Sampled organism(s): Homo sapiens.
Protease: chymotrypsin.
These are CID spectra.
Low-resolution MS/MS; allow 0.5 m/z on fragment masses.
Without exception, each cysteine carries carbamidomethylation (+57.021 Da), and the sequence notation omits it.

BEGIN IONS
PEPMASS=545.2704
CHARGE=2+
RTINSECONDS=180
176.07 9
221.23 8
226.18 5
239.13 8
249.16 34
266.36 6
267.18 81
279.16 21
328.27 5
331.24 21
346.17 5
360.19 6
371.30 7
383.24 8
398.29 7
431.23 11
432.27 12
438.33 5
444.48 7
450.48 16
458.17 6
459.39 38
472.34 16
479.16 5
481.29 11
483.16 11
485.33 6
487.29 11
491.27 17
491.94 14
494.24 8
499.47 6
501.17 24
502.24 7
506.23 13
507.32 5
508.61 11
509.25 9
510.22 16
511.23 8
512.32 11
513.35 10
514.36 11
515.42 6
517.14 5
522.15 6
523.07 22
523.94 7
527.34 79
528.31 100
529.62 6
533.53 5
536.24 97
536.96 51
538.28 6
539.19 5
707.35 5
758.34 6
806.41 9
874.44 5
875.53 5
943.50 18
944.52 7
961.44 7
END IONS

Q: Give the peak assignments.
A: 383.24 = y3 +VHK; 512.32 = y4 +E; 459.39 = y7++ +YNK; 707.35 = b6; 806.41 = b7 +V; 943.50 = b8 +H; 472.34 = b8++; 266.36 = y2-H2O; 267.18 = y2-NH3; 494.24 = y4-H2O; 432.27 = b4-H2O; 450.48 = y7-H2O++ or b4; 536.24 = precursor-H2O++; 944.52 = b8 isotope

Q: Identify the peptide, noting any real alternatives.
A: {"GDYNKEVHK": 0.99}

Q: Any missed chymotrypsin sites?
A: It contains 1, located after Y3.

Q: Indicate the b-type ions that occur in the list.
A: b6, b7 and b8.

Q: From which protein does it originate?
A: Ezrin (EZR, P15311), residues 135 to 143.

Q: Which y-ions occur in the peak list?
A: y3, y4 and y7.